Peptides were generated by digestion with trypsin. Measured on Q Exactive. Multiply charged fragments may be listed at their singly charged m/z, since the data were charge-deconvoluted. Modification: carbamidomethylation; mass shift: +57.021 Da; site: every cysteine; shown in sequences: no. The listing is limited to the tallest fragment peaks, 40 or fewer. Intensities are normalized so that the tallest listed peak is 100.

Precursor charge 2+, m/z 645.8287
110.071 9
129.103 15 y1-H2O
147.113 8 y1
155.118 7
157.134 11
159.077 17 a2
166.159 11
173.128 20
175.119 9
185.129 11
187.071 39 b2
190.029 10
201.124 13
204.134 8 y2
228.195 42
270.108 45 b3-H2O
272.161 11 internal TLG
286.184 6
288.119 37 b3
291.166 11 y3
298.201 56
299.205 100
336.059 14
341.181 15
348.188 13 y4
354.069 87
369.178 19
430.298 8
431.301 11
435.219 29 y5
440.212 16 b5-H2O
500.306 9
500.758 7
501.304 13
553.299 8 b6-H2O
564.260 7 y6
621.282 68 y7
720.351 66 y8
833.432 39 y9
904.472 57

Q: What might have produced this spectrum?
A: GETLGIVGESGSGK
How sure: 90%
Runners-up: GETLGLVGESGSGK, probability 5%

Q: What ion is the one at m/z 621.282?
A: m/z 621.282: y7, the last 7 residues (GESGSGK), charge 1+.

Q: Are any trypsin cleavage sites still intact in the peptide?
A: Missed cleavages: none.